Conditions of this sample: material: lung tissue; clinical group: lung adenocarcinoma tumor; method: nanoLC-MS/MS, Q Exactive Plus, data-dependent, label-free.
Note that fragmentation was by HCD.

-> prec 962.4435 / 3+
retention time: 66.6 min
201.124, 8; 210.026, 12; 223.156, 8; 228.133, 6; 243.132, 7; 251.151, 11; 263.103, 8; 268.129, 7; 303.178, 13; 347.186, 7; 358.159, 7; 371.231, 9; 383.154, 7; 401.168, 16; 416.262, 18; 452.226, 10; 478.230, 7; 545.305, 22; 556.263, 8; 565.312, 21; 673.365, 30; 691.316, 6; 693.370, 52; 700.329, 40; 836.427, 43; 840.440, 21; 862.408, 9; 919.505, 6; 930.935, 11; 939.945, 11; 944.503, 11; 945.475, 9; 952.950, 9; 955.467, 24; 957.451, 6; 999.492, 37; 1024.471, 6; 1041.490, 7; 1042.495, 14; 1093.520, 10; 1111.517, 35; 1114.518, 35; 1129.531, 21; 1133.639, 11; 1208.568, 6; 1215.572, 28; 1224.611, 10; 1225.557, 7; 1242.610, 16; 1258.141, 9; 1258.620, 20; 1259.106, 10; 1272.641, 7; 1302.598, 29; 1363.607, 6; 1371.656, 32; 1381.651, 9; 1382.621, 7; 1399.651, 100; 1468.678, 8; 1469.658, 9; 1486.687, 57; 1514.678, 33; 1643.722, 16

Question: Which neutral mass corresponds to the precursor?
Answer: 2884.309 Da, calculated as (m/z − 1.00728) × 3.

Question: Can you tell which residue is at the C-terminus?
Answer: R (arginine).

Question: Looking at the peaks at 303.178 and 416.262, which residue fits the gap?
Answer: Observed difference: 113.084. Matching residue: leucine or isoleucine (L/I). Residue mass: 113.084.

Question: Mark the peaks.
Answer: 303.178 = y2; 416.262 = y3; 545.305 = y4; 673.365 = y5; 836.427 = y6; 999.492 = y7; 1114.518 = y8; 1215.572 = y9; 1302.598 = y10; 1399.651 = y11; 700.329 = y11^2; 1514.678 = y12; 1643.722 = y13; 251.151 = b2; 452.226 = b4; 565.312 = b5; 693.370 = b6; 347.186 = b6^2; 840.440 = b7; 955.467 = b8; 1042.495 = b9; 1129.531 = b10; 1242.610 = b11; 1371.656 = b12; 1486.687 = b13; 1381.651 = y11-18; 1382.621 = y11-17; 1111.517 = b10-18; 556.263 = b10-18^2; 1224.611 = b11-18; 1468.678 = b13-18; 1469.658 = b13-17; 223.156 = a2; 201.124 = internal IS; 228.133 = internal NL; 243.132 = internal LE; 263.103 = internal FN(deam); 358.159 = internal LED; 401.168 = internal DPST

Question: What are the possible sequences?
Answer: HISNLQFN(deam)SSLEDPSTDYYQELQR 99%

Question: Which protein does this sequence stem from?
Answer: Mucin-1 (MUC1, P15941), residues 1048 to 1071.